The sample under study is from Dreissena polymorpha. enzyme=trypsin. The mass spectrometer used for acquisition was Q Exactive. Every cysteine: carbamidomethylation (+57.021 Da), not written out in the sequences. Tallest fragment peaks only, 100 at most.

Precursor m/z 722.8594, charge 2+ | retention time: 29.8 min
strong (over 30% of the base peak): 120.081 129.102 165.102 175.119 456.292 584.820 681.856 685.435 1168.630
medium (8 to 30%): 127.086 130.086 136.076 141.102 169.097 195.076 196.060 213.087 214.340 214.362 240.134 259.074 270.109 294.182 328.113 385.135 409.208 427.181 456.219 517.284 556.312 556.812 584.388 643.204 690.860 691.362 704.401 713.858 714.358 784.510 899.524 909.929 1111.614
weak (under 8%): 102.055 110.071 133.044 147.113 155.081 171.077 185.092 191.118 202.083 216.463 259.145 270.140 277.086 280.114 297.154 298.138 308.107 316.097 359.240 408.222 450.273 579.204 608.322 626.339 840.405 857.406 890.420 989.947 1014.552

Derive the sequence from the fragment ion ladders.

Precursor record: m/z 722.8594 | charge 2+ | neutral mass 1443.704 Da.

y series (read from the C-terminus; start 19.018, water plus a proton):
y1 175.119: +156.101 = R
y3 359.240: +184.121 = a gap, perhaps A + L/I
y4 456.292: +97.052 = P
y5 584.388: +128.096 = K
y6 685.435: +101.047 = T
y7 784.510: +99.075 = V
y8 899.524: +115.014 = D
y9 1014.552: +115.028 = D
y10 1111.614: +97.062 = P
y11 1168.630: +57.016 = G
Final y -> MH+: 276.08 = a gap, perhaps E + M(+15.99)

Result: (276.08 Da)GPDDVTKP(184.121 Da)R, incomplete where a mass is shown.

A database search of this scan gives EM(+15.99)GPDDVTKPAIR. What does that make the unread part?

EM(+15.99) accounts for the 276.08 gap (calc. 276.078).
AI accounts for the 184.121 gap (calc. 184.121).
The peptide's calculated mass is 1443.703 Da.

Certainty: firm
Fragment annotation: 175.119 y1 | 359.240 y3 | 456.292 y4 | 584.388 y5 | 685.435 y6 | 784.510 y7 | 899.524 y8 | 450.273 y8++ | 1014.552 y9 | 1111.614 y10 | 556.312 y10++ | 1168.630 y11 | 584.820 y11++ | 277.086 b2 | 213.087 b2-CH4SO | 259.074 b2-H2O | 270.109 b3-CH4SO | 316.097 b3-H2O | 643.204 b6-H2O | 102.055 a1 | 690.860 p-CH4SO++ | 713.858 p-H2O++ | 127.086 GP-CO internal | 141.102 PA-CO internal | 155.081 GP internal | 169.097 PA internal | 328.113 PDD internal | 385.135 GPDD internal | 427.181 PDDV internal | 556.812 y10++ M+1